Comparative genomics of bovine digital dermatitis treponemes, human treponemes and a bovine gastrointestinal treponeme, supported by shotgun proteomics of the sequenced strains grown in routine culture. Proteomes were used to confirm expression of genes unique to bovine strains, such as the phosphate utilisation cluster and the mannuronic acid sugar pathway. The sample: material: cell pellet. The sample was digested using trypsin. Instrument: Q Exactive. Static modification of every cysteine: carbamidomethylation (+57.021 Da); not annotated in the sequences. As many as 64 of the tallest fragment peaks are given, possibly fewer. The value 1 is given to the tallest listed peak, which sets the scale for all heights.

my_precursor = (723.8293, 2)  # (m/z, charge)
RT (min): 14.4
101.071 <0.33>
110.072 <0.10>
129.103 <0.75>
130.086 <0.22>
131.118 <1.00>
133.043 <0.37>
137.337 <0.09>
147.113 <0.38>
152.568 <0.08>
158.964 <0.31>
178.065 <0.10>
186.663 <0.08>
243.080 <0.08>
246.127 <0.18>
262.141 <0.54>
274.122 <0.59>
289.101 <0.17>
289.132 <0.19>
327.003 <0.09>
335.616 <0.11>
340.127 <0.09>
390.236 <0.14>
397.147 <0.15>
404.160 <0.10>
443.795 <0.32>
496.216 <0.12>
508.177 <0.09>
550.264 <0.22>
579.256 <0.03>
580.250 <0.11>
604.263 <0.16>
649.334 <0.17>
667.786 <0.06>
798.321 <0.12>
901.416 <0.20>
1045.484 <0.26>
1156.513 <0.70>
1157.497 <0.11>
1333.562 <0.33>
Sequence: LCQGSHDVCKDK, probability 0.99
PTMs: only the fixed ones; Calculated monoisotopic mass: 1445.6391 Da; Mass error: +3.4 ppm; Share of listed intensity explained: 66%; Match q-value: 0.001; Cleavage: one end was not made by the enzyme; Order not fixed by the main ion series: G4-S5, H6-D7
What each peak is:
ion	m/z
immonium Q	101.071
immonium H	110.072
y(1)-H2O	129.103
y(1)-NH3	130.086
immonium C(cam)	133.043
y(1)	147.113
a(2)	246.127
y(2)	262.141
b(2)	274.122
int CK	289.132
int SHD	340.127
y(3)	390.236
int GSHD	397.147
int CKD	404.160
y(4)	550.264
y(5)	649.334
b(7)	798.321
y(7)	901.416
y(9)	1045.484
y(10)-NH3	1156.513
y(11)	1333.562